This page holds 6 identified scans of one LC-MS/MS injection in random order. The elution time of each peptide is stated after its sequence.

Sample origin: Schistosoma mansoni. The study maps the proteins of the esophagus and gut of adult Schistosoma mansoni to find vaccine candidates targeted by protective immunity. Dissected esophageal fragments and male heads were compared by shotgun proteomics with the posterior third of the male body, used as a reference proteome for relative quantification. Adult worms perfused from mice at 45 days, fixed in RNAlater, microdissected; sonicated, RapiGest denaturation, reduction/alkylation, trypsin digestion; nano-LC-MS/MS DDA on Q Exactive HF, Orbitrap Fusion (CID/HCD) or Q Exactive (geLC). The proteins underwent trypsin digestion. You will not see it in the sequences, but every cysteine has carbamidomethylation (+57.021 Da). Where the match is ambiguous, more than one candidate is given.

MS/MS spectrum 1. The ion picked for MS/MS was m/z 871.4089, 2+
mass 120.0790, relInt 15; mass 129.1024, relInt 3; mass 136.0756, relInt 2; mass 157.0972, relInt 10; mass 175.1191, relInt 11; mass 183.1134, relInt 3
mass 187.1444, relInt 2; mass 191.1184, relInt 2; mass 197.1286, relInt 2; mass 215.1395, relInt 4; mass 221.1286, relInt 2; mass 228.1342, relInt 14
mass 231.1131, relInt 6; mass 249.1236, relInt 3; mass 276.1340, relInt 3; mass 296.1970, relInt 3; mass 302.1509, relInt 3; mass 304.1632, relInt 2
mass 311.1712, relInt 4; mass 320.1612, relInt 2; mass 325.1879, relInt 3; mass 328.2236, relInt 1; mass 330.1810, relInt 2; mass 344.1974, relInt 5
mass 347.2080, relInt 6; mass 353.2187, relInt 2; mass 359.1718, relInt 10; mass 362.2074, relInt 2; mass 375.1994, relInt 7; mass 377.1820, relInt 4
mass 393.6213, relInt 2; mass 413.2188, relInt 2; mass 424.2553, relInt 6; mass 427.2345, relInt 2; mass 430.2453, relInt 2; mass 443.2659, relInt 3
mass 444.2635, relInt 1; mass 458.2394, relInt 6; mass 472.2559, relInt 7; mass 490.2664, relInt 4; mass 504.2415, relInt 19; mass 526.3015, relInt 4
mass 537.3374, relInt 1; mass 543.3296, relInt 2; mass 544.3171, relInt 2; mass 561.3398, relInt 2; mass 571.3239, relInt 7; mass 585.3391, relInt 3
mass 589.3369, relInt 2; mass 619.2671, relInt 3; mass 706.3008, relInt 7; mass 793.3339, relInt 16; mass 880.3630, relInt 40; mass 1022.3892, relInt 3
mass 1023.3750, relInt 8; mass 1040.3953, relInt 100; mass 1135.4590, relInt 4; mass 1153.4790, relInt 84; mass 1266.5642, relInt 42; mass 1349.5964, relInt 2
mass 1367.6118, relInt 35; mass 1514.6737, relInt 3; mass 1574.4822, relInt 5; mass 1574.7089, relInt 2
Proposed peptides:
1. VGAFTLLCSSSDEAER | secure
Fragment matches: 120.0790 -> imm. F, 129.1024 -> a2+, 157.0972 -> b2+, 175.1191 -> y1+, 187.1444 -> internal-TL-CO, 197.1286 -> internal-TL-H2O, 215.1395 -> internal-TL, 221.1286 -> internal-FT-CO, 228.1342 -> b3+, 231.1131 -> internal-FT-H2O, 249.1236 -> internal-FT, 276.1340 -> internal-GAF, 302.1509 -> internal-AFT-H2O, 304.1632 -> y2+, 320.1612 -> internal-AFT, 328.2236 -> internal-TLL, 344.1974 -> internal-FTL-H2O, 347.2080 -> a4+, 362.2074 -> internal-FTL, 375.1994 -> b4+, 377.1820 -> internal-GAFT, 458.2394 -> b5-H2O+, 504.2415 -> y4+, 561.3398 -> a6+, 571.3239 -> b6-H2O+, 589.3369 -> b6+, 619.2671 -> y5+, 706.3008 -> y6+, 793.3339 -> y7+, 880.3630 -> y8+, 1022.3892 -> y9-H2O+, 1023.3750 -> y9-NH3+, 1040.3953 -> y9+, 1135.4590 -> y10-H2O+, 1153.4790 -> y10+, 1266.5642 -> y11+, 1349.5964 -> b13-H2O+, 1367.6118 -> b13+, 1514.6737 -> y13+
RT: 55.2 min

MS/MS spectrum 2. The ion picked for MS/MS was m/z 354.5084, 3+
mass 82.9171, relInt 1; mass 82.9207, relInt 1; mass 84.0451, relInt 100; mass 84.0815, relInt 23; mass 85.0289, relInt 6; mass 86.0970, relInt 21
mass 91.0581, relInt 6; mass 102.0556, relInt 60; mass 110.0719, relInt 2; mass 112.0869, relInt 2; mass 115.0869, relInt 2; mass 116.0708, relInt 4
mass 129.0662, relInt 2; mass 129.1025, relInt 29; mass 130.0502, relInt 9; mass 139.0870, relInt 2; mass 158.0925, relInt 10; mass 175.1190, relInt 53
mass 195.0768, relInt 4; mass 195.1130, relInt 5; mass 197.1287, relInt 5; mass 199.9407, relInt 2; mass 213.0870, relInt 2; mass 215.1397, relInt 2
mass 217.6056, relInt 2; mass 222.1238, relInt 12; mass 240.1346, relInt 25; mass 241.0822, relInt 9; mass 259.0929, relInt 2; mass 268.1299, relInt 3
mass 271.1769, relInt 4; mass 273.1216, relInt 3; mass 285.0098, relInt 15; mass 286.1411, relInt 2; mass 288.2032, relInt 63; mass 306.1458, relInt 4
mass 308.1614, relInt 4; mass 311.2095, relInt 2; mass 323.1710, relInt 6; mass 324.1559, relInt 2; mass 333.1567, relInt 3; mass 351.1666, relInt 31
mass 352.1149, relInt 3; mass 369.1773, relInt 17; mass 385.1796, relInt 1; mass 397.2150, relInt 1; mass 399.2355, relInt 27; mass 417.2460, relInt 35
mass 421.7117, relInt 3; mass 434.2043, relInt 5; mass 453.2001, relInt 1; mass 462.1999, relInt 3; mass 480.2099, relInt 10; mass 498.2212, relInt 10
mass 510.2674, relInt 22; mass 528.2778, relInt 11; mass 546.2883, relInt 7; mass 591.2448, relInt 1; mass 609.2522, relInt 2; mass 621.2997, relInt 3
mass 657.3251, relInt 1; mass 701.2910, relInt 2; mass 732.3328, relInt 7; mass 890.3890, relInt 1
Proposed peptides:
1. EKEEEEIR | secure
Fragment matches: 84.0451 -> imm. E-H2O, 84.0815 -> imm. K-NH3, 86.0970 -> imm. L/I, 102.0556 -> a1+, 112.0869 -> imm. R-NH3, 158.0925 -> y1-NH3+, 175.1190 -> y1+, 240.1346 -> b2-H2O+, 241.0822 -> internal-EE-H2O, 259.0929 -> internal-EE, 271.1769 -> y2-NH3+, 288.2032 -> y2+, 369.1773 -> b3-H2O+, 399.2355 -> y3-H2O+, 417.2460 -> y3+, 498.2212 -> b4-H2O+, 528.2778 -> y4-H2O+, 546.2883 -> y4+, 657.3251 -> y5-H2O+
RT: 16.1 min

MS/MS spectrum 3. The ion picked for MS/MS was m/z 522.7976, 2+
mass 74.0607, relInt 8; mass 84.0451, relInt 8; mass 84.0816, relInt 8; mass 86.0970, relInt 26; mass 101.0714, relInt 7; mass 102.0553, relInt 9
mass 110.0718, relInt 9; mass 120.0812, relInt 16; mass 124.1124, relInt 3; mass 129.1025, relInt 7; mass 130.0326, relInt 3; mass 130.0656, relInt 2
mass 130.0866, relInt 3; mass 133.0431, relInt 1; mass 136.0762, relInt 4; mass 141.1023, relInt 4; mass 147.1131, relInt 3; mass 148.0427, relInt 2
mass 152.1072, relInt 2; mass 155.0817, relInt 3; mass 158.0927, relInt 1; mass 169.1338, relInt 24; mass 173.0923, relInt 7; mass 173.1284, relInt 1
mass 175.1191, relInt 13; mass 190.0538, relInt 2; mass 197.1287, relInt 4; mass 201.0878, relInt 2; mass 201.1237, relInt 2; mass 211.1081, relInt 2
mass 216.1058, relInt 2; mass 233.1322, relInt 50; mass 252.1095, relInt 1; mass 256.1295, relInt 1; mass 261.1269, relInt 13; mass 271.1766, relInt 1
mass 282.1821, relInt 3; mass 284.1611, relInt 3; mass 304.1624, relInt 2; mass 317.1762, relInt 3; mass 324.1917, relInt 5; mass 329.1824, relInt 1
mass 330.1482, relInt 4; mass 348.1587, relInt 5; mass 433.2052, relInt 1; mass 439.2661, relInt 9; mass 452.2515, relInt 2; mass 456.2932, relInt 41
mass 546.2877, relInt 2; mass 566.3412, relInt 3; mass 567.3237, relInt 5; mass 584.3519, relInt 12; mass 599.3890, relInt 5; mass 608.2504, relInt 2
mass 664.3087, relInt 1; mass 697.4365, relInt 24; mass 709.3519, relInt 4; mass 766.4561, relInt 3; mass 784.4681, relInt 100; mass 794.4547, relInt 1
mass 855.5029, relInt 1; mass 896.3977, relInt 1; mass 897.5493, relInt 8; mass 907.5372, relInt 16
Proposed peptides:
1. M(ox)ISLQPALR | secure
Fragment matches: 84.0451 -> imm. Q-NH3, 86.0970 -> imm. L/I, 101.0714 -> imm. Q, 158.0927 -> y1-NH3+, 173.1284 -> internal-IS-CO, 175.1191 -> y1+, 197.1287 -> b2-CH4SO+, 201.1237 -> internal-IS, 233.1322 -> a2+, 261.1269 -> b2+, 271.1766 -> y2-NH3+, 282.1821 -> internal-PAL, 284.1611 -> b3-CH4SO+, 329.1824 -> internal-SLQ, 330.1482 -> b3-H2O+, 348.1587 -> b3+, 439.2661 -> y4-NH3+, 456.2932 -> y4+, 567.3237 -> y5-NH3+, 584.3519 -> y5+, 697.4365 -> y6+, 766.4561 -> y7-H2O+, 784.4681 -> y7+, 897.5493 -> y8+
RT: 42.4 min

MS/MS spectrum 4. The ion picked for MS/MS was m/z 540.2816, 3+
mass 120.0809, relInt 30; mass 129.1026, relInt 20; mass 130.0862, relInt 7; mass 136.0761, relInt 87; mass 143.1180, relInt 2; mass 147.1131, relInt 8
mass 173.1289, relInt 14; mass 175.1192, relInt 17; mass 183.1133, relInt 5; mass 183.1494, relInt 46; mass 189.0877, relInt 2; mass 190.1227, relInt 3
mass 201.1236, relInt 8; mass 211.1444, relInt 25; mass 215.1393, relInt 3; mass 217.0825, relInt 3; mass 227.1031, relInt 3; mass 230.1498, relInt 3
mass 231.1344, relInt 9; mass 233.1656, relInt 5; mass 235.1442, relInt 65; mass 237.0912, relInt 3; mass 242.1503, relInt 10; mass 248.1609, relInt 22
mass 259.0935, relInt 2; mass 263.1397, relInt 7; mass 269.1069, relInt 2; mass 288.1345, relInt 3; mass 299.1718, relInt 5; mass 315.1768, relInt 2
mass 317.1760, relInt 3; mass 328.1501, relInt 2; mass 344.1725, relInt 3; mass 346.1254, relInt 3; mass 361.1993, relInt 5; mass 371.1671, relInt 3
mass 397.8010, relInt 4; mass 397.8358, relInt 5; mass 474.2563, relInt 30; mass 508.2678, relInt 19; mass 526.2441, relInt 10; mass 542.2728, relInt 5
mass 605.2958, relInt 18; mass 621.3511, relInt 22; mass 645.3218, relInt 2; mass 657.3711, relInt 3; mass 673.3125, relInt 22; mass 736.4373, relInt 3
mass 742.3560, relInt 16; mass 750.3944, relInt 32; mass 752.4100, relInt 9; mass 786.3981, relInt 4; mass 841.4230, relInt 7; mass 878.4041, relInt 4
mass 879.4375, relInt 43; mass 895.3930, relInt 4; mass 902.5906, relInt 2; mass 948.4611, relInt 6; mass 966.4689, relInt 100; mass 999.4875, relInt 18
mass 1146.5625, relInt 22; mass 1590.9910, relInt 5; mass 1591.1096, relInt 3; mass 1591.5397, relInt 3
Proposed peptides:
1. YVPLFGTVHMPETK | secure
Fragment matches: 120.0809 -> imm. F, 129.1026 -> y1-H2O+, 130.0862 -> y1-NH3+, 136.0761 -> imm. Y, 147.1131 -> y1+, 173.1289 -> internal-TV-CO, 183.1133 -> internal-TV-H2O, 183.1494 -> internal-PL-CO, 201.1236 -> internal-TV, 211.1444 -> internal-PL, 227.1031 -> internal-PE, 230.1498 -> y2-H2O+, 231.1344 -> y2-NH3+, 235.1442 -> a2+, 248.1609 -> y2+, 263.1397 -> b2+, 269.1069 -> internal-HM, 328.1501 -> internal-PET, 474.2563 -> y4+, 605.2958 -> y5+, 742.3560 -> y6+, 841.4230 -> y7+, 999.4875 -> y9+, 1146.5625 -> y10+
RT: 54.2 min

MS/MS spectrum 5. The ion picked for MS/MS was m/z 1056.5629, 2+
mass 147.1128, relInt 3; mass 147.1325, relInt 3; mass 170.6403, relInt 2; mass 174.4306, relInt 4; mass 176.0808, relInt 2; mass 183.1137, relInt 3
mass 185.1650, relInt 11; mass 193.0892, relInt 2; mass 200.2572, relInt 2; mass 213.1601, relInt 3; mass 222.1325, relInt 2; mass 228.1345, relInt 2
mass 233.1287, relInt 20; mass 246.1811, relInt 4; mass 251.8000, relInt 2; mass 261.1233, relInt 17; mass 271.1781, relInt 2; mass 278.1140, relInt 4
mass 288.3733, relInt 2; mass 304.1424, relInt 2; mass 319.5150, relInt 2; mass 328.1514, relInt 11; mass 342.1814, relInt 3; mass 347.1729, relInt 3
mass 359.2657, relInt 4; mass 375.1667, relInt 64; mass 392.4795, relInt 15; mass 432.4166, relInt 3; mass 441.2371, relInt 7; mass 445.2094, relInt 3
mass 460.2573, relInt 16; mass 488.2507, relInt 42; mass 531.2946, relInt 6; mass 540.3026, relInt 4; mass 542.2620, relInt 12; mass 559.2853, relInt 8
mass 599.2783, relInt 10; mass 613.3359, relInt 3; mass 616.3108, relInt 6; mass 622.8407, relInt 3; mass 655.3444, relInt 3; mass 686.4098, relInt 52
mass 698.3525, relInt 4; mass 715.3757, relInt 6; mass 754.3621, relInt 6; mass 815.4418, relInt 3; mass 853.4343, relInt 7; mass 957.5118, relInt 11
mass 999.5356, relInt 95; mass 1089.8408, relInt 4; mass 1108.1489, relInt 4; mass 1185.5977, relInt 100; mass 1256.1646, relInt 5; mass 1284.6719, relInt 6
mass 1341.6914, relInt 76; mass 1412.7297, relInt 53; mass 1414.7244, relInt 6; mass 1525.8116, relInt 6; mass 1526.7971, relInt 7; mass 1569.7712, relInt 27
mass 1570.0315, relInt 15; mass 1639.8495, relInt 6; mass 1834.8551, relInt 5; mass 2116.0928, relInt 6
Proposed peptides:
1. IVPYNLAGVGEPSEPTELVK | secure
Fragment matches: 147.1128 -> y1+, 185.1650 -> a2+, 213.1601 -> b2+, 228.1345 -> internal-NL, 233.1287 -> internal-PY-CO, 246.1811 -> y2+, 261.1233 -> internal-PY, 278.1140 -> internal-YN, 328.1514 -> internal-EPT, 359.2657 -> y3+, 375.1667 -> internal-PYN, 441.2371 -> internal-PTEL, 488.2507 -> internal-PYNL, 540.3026 -> internal-PTELV, 559.2853 -> internal-PYNLA, 616.3108 -> internal-PYNLAG, 686.4098 -> y6+, 698.3525 -> y14-NH3++, 999.5356 -> y9+, 1185.5977 -> y11+, 1284.6719 -> y12+, 1341.6914 -> y13+, 1412.7297 -> y14+, 1525.8116 -> y15+, 1639.8495 -> y16+
RT: 59.9 min

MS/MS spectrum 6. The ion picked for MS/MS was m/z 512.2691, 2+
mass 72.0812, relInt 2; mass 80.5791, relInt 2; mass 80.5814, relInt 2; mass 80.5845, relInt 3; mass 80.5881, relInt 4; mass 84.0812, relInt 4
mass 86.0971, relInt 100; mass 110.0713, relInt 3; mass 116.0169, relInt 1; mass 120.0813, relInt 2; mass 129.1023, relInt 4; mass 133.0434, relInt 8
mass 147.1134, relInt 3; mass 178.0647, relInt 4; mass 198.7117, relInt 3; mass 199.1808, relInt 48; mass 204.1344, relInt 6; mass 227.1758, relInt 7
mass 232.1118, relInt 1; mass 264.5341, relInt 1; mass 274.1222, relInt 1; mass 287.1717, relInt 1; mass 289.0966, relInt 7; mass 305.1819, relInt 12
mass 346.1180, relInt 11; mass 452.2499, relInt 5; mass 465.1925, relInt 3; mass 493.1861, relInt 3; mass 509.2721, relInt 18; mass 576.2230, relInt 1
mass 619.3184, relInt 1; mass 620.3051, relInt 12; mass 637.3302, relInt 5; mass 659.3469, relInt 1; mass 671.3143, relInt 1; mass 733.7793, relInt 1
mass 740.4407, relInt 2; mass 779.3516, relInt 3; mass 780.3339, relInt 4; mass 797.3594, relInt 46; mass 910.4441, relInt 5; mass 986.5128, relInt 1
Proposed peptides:
1. LICQGFTGK | secure
Fragment matches: 84.0812 -> imm. K-NH3, 86.0971 -> imm. L/I, 120.0813 -> imm. F, 129.1023 -> y1-H2O+, 133.0434 -> imm. C(cam), 147.1134 -> y1+, 199.1808 -> a2+, 204.1344 -> y2+, 227.1758 -> b2+, 274.1222 -> internal-IC, 287.1717 -> y3-H2O+, 289.0966 -> internal-CQ, 305.1819 -> y3+, 346.1180 -> internal-CQG, 452.2499 -> y4+, 493.1861 -> internal-CQGF, 509.2721 -> y5+, 619.3184 -> y6-H2O+, 620.3051 -> y6-NH3+, 637.3302 -> y6+, 779.3516 -> y7-H2O+, 780.3339 -> y7-NH3+, 797.3594 -> y7+, 910.4441 -> y8+
RT: 33.2 min